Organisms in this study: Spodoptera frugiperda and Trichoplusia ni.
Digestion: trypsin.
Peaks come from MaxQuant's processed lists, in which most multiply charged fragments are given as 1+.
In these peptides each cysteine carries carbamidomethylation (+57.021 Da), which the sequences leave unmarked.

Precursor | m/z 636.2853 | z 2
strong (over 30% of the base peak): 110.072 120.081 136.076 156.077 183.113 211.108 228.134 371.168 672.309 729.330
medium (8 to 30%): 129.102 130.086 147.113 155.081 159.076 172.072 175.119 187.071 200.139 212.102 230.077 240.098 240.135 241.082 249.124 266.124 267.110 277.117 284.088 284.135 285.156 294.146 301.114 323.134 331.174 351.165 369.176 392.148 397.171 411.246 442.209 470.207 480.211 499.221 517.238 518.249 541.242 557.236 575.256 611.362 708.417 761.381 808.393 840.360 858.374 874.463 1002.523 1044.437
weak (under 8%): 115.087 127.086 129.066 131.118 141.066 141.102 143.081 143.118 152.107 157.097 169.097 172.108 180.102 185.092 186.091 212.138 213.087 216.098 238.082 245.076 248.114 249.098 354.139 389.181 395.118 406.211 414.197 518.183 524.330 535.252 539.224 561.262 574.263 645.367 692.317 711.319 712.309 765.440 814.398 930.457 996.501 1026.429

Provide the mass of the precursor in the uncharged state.
That works out to 1270.556 Da: (m/z − 1.00728) × 2.

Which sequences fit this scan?
LNGEEGPGFSQH
Assignment confidence: very strong, 99%

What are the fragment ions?
156.077: y(1), 120.081: immonium F, 672.309: y(6), 729.330: y(7), 371.168: y(3), 228.134: b(2), 110.072: immonium H, 211.108: b(2)-17, 840.360: y(8)-18, 285.156: b(3), 187.071: internal-GE, 575.256: y(5), 267.110: y(2)-17, 172.072: internal-NG, 1044.437: y(10), 301.114: internal-NGE, 858.374: y(8), 200.139: a(2), 159.076: internal-GE-28, 266.124: y(2)-18, 284.135: y(2), 155.081: internal-GP, 517.238: internal-PGFSQ, 212.102: internal-GPG, 397.171: b(4)-17, 216.098: internal-SQ, 712.309: y(7)-17, 1026.429: y(10)-18, 711.319: y(7)-18, 127.086: internal-GP-28, 354.139: y(3)-17, 389.181: internal-PGFS, 414.197: b(4)